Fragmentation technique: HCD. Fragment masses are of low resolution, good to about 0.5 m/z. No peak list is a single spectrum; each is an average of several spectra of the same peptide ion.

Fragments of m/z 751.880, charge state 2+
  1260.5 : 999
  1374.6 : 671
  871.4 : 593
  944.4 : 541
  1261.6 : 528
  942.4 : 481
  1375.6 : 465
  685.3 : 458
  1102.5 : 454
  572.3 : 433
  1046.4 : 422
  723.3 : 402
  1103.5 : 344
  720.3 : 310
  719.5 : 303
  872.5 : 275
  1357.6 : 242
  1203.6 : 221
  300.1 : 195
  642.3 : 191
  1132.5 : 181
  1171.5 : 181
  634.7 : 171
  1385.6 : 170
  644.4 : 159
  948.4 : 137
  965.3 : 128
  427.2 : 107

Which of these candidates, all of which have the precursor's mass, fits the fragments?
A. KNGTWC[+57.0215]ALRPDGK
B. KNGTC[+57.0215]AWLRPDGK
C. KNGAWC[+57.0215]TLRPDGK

KNGTC[+57.0215]AWLRPDGK, option B.

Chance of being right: 99%
Explained peaks:
m/z 1260.5: y11
m/z 1374.6: y12
m/z 871.4: y7
m/z 1261.6: y11+i
m/z 942.4: y8
m/z 1375.6: y12+i
m/z 685.3: y6
m/z 1102.5: y9
m/z 572.3: y5
m/z 1103.5: y9+i
m/z 872.5: y7+i
m/z 1357.6: y12-17
m/z 1203.6: y10
m/z 300.1: b3
m/z 427.2: y7-18^2